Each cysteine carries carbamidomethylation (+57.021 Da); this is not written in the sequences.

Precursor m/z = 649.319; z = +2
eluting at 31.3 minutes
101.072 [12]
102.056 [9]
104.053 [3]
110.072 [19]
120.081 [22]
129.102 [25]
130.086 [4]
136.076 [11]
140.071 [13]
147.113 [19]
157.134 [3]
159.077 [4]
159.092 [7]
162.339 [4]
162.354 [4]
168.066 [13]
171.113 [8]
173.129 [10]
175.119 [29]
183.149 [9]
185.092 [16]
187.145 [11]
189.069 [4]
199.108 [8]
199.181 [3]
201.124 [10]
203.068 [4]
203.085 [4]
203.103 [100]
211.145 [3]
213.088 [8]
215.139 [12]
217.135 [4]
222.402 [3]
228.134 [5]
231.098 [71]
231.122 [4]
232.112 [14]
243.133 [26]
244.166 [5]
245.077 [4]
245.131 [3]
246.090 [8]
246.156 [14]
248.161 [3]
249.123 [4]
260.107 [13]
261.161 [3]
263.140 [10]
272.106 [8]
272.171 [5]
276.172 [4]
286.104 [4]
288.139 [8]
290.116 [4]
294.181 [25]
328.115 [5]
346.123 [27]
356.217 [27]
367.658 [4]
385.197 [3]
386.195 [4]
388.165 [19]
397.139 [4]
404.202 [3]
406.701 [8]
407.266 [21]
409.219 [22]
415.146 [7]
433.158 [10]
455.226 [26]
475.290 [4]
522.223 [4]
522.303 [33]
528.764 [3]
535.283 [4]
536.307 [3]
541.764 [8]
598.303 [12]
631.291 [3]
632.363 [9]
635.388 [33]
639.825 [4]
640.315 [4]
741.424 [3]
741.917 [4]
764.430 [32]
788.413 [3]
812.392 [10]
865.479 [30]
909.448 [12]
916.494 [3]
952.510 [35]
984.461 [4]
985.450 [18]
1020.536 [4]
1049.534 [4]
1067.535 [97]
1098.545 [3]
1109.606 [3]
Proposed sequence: TEDSTEILYAR (near certain)
Formula: C55H88N14O22
Explained intensity: 53%
Backbone bonds with an ion: 9 of 10
Protein: Citramalyl-CoA lyase, mitochondrial (PSYICH_LOCUS10455, A0A9P0D300)
Residues: 202-212
Order not fixed by the main ion series: T1-E2
Assigned peaks: 102.06 imm. E; 136.08 imm. Y; 175.12 y1; 203.07 DS internal; 203.10 a2; 213.09 b2-H2O; 215.14 EI-CO internal; 231.10 b2; 243.13 EI internal; 245.08 ED internal; 246.16 y2; 328.12 b3-H2O; 346.12 b3; 356.22 EIL internal; 409.22 y3; 415.15 b4-H2O; 433.16 b4; 522.30 y4; 635.39 y5; 640.32 p-H2O^2+; 764.43 y6; 865.48 y7; 952.51 y8; 1049.53 y9-H2O; 1067.54 y9

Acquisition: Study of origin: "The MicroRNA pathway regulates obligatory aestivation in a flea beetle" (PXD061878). The origin of the sample is Psylliodes chrysocephalus. Sample conditions: material: whole body, adult females (pool of 4). The sample was digested using trypsin. For these measurements the instrument was Q Exactive and fragmentation was done by HCD.